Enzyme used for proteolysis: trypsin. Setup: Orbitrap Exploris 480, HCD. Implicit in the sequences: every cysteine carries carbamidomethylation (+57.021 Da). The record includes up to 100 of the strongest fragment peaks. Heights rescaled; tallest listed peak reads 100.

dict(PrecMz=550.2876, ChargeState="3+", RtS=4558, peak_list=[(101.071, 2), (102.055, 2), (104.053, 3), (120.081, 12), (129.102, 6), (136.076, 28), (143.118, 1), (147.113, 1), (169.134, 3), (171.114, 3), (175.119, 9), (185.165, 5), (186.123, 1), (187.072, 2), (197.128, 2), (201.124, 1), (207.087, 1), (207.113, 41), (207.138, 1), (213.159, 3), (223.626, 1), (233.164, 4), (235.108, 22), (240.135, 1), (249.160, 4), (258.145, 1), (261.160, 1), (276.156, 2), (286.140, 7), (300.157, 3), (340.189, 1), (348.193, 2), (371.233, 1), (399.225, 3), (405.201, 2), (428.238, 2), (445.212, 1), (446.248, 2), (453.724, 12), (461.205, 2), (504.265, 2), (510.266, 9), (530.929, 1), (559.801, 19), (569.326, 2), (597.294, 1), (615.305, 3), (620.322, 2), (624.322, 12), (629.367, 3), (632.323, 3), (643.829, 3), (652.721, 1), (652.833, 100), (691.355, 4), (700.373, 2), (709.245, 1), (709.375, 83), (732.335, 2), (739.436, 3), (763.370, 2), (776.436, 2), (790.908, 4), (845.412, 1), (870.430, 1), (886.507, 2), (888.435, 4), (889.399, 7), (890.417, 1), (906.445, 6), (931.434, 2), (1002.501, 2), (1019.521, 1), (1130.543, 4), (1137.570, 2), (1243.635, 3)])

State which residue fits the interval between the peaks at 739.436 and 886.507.
gap=147.071; residue=phenylalanine (F); residue mass=147.068

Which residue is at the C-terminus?
Glutamate, symbol E.

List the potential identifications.
KTPLELGFMQVEKE
Probability correct: 90%
Close rivals: none

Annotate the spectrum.
101.07 = Imm-Q, 102.06 = Imm-E, 104.05 = Imm-M, 120.08 = Imm-F, 258.15 = y2-H2O, 276.16 = y2, 300.16 = internal ELG, 340.19 = internal PLE, 405.20 = y3, 504.27 = y4, 569.33 = b5, 615.31 = y5-NH3, 632.32 = y5, 652.83 = y11-H2O++, 739.44 = b7, 763.37 = y6, 886.51 = b8
Looks chimeric with: IGQNVADFLAADMKR [z=3] - 171.11 = b2, 175.12 = y1, 620.32 = y5, 691.36 = y6, 845.41 = b8, 1137.57 = y10